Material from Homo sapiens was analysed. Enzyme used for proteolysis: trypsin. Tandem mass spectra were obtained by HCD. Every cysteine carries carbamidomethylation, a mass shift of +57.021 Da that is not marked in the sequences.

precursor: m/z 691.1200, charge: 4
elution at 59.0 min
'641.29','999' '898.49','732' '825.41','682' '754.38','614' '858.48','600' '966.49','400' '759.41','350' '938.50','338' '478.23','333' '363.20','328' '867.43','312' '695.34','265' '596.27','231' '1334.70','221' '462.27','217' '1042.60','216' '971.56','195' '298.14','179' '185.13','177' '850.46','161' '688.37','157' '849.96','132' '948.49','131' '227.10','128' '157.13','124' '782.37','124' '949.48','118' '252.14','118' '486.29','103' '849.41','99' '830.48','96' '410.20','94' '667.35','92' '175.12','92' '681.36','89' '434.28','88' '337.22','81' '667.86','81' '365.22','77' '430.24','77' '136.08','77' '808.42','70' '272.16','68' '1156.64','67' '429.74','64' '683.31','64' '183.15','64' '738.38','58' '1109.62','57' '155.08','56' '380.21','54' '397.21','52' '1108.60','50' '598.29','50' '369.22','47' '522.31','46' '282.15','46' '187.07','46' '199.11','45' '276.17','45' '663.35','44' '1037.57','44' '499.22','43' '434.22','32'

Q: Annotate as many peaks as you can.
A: 175.12 (y1 +R) | 276.17 (y2 +T) | 363.20 (y3 +S) | 478.23 (y4 +N[Deamidated]) | 641.29 (y5 +Y) | 754.38 (y6 +L) | 825.41 (y7 +A) | 938.50 (y8 +L) | 1037.57 (y9 +V) | 1108.60 (y10 +A) | 1334.70 (y12 +PE) | 667.86 (y12^2) | 849.96 (y16^2) | 898.49 (y17^2 +P) | 185.13 (b2 +LA) | 272.16 (b3 +S) | 369.22 (b4 +P) | 681.36 (b7 +PSQ) | 738.38 (b8 +G) | 867.43 (b9 +E) | 966.49 (b10 +V) | 663.35 (b7-H2O) | 849.41 (b9-H2O) | 948.49 (b10-H2O) | 157.13 (a2) | 155.08 (internal PG) | 187.07 (internal GE) | 199.11 (internal PE-CO) | 227.10 (internal PE) | 252.14 (internal PPG) | 282.15 (internal SPP) | 298.14 (internal PEA) | 365.22 (internal PGPL) | 397.21 (internal PEAV) | 410.20 (internal PPSQ) | 462.27 (internal PPGPL) | 499.22 (internal PSQGE) | 596.27 (internal PPSQGE) | 598.29 (internal PSQGEV) | 136.08 (Imm-Y) | 850.46 (y16^2 isotope)

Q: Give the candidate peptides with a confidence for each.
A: LASPPSQGEVPPGPLPEAVLALYN[Deamidated]STR (99%)

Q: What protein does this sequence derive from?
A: Transforming growth factor beta-1 proprotein (TGFB1, P01137), residues 59 to 85.

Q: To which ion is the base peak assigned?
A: Peak at m/z 641.29, assigned y5: the last 5 residues (YNSTR), charge 1+.

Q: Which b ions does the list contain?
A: b2, b3, b4, b7, b8, b9 and b10.